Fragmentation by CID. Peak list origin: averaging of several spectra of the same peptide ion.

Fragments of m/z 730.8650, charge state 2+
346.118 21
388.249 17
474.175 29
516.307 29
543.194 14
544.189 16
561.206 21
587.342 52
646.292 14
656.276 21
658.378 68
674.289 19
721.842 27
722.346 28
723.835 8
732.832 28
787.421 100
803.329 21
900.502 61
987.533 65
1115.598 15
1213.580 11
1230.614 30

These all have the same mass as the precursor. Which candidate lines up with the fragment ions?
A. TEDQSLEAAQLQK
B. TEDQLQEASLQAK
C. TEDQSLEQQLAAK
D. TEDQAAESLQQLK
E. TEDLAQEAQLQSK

Candidate A: TEDQSLEAAQLQK.

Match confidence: 99%
Peak identities: 346.118: b3+, 388.249: y3+, 474.175: b4+, 516.307: y4+, 543.194: b5-H2O+, 561.206: b5+, 587.342: y5+, 646.292: a6+, 656.276: b6-H2O+, 658.378: y6+, 674.289: b6+, 721.842: precursor-H2O++, 722.346: precursor-NH3++, 787.421: y7+, 803.329: b7+, 900.502: y8+, 987.533: y9+, 1115.598: y10+, 1213.580: y11-NH3+, 1230.614: y11+